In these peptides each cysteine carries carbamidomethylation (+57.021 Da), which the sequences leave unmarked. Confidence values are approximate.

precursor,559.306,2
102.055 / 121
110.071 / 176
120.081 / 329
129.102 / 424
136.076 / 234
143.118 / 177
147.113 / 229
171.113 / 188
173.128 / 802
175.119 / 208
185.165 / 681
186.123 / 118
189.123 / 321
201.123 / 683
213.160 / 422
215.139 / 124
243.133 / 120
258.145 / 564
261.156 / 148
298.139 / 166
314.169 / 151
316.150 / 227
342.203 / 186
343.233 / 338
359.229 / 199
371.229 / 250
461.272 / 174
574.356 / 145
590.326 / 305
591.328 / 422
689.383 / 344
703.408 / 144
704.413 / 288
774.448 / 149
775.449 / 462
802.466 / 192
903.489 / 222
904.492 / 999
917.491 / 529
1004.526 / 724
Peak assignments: 147.113 -> y1 +K | 261.156 -> y2 +N | 461.272 -> y4 +SL | 574.356 -> y5 +L | 689.383 -> y6 +D | 802.466 -> y7 +L | 917.491 -> y8 +D | 1004.526 -> y9 +S | 201.123 -> b2 +LS | 316.150 -> b3 +D | 129.102 -> y1-H2O | 298.139 -> b3-H2O | 173.128 -> a2 | 342.203 -> int. LDL
Best hit: LSDLDLSLNK, probability 0.99
Chemical formula: C48H84N12O18
Monoisotopic mass: 1116.6027 Da
Explained intensity: 39%
Observed mass: 1116.597 Da

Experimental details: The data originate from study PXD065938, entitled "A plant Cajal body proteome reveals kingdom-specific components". The sample originates from Nicotiana benthamiana. Sample details: material: leaf nuclear fractions and isolated Cajal bodies; extract: fluorescence-activated sorted nuclei and particles, crosslink reversed; method: label-free, Orbitrap Exploris 480, top20 HCD; pooled peak list. Enzymatic digestion was performed using trypsin. These are deconvoluted peaks, so an ion of higher charge, the precursor included, can appear at its 1+ m/z.